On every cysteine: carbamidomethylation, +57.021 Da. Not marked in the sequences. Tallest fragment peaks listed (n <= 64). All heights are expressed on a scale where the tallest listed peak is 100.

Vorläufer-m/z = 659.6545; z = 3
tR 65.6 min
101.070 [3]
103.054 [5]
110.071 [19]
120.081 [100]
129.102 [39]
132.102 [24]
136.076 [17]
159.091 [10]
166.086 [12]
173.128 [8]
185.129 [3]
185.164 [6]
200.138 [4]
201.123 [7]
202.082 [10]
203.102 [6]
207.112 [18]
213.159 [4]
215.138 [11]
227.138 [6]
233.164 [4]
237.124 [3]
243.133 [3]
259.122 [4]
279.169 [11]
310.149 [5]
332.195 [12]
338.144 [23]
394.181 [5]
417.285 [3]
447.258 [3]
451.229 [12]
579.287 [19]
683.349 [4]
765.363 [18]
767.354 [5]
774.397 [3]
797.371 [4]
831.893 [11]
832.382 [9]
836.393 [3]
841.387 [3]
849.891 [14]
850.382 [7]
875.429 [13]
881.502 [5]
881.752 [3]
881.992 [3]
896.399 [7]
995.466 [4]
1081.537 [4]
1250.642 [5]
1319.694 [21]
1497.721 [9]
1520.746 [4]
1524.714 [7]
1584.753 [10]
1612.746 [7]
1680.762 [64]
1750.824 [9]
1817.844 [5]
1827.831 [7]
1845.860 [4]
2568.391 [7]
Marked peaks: y1 = 132.102, y2 = 279.169, y9 = 1081.537, b3 = 338.144, b4 = 451.229, b5 = 579.287, b6 = 765.363, b7 = 896.399, b8 = 995.466, b10 = 1250.642, b12 = 1524.714, b14^2 = 849.891, b15 = 1845.860, b13-H2O^2 = 797.371, b14-H2O = 1680.762, b14-NH3^2 = 841.387, b15-H2O = 1827.831, a3 = 310.149, a15 = 1817.844, imm(Q) = 101.070, imm(H) = 110.071, imm(F) = 120.081, imm(W) = 159.091
Candidate: [Acetyl]-SAHLQWMVVRNCSSFL
Conf.: confident
PTMs: acetylation on the N-terminus
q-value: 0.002
Source protein: Large ribosomal subunit protein eL28 (Rpl28, P41105)
Location: 2-17
Species: Mus musculus

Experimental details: This sample is of Mus musculus origin. Sample details: extract: 80% acetonitrile supernatant, HLB solid phase extraction, reduced and alkylated peptides. Note that the peptides were measured with no protease digestion. These spectra were measured on Q Exactive.